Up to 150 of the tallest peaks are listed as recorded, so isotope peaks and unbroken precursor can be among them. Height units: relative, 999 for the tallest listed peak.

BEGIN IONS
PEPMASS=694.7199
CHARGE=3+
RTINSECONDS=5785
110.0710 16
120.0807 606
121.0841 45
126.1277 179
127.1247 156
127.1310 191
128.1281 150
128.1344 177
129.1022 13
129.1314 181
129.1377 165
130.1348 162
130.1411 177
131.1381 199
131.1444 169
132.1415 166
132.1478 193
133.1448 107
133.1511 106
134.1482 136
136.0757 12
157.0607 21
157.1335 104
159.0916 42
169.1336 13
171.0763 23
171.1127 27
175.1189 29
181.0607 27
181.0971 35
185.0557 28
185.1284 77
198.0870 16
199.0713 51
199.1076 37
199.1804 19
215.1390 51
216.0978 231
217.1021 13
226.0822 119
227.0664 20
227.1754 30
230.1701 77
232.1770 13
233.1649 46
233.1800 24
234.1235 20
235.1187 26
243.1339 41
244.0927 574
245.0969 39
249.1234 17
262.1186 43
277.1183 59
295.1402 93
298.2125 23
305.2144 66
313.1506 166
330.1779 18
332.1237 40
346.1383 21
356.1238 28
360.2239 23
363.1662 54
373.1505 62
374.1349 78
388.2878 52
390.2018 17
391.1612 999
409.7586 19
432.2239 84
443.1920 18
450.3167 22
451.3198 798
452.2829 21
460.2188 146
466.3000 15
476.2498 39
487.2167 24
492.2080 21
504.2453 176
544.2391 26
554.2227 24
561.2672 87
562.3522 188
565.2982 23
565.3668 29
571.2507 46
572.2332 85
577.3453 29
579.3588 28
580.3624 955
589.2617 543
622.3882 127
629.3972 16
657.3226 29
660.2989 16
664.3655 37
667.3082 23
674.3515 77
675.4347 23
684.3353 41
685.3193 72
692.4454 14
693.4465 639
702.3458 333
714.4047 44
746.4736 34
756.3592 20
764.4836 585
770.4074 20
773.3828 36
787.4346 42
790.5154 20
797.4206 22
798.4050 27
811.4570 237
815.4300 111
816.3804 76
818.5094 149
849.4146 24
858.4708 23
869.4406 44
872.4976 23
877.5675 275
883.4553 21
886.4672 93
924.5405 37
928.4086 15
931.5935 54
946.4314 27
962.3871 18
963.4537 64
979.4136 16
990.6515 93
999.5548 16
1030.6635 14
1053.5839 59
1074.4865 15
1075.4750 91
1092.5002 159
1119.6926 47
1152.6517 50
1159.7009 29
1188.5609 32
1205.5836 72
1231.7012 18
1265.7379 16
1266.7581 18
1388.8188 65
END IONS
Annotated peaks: 451.32 y1 +K(+304.21); 580.36 y2 +E; 764.48 y4 +AL; 877.57 y5 +L; 990.65 y6 +I; 1119.69 y7 +E; 1266.76 y8 +F; 244.09 b2 +NE; 391.16 b3 +F; 504.25 b4 +I; 702.35 b6 +PT; 963.45 b8 +NF; 1092.50 b9 +E; 1205.58 b10 +I; 562.35 y2-H2O; 675.43 y3-H2O; 746.47 y4-H2O; 226.08 b2-H2O; 227.07 b2-NH3; 373.15 b3-H2O; 374.13 b3-NH3; 487.22 b4-NH3; 684.34 b6-H2O; 685.32 b6-NH3; 946.43 b8-NH3; 1074.49 b9-H2O; 1075.48 b9-NH3; 1188.56 b10-NH3; 216.10 a2; 363.17 a3; 476.25 a4; 674.35 a6; 157.13 int. LA-CO; 171.11 int. PT-CO; 181.10 int. PT-H2O; 185.13 int. LA; 199.11 int. PT; 199.18 int. IL-CO; 215.14 int. EI-CO; 227.18 int. IL; 234.12 int. NF-CO; 243.13 int. EI; 249.12 int. EF-CO; 262.12 int. NF; 277.12 int. EF; 295.14 int. PTN-H2O; 298.21 int. ILA; 313.15 int. PTN; 390.20 int. EFI; 460.22 int. PTNF; 492.21 int. TNFE; 589.26 int. PTNFE; 120.08 imm F; 305.21 intact tag; 126.13 reporter ion; 127.12 reporter ion; 127.13 reporter ion; 128.13 reporter ion; 128.13 reporter ion; 129.13 reporter ion; 129.14 reporter ion; 130.13 reporter ion; 130.14 reporter ion; 131.14 reporter ion; 131.14 reporter ion; 132.14 reporter ion; 132.15 reporter ion; 133.14 reporter ion; 133.15 reporter ion; 134.15 reporter ion; 121.08 imm F M+1; 217.10 a2 M+1; 245.10 b2 M+1
Top hit: NEFIPTNFEILALEK(+304.21)
How sure: 99%
Alternatives: none found
Elemental formula: C91[13C]7H153N19[15N]2O28; Precursor error: +0.4 ppm; Bond coverage: 11 of 14; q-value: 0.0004; Protein: Insulin-degrading enzyme (Ide, P35559); Position in protein: 528-542; Taxon: Rattus norvegicus; Precursor neutral mass: 2081.138 Da; Order taken from the database: N1-E2, P5-T6, A12-L13

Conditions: The specimen is from Rattus norvegicus. Conditions of this sample: material: hippocampus; time: young adult (8 weeks old at start); tmt mix: ethanol gavage and water gavage rats; fraction: 23. The protease here was trypsin. Instrument: Q Exactive HF.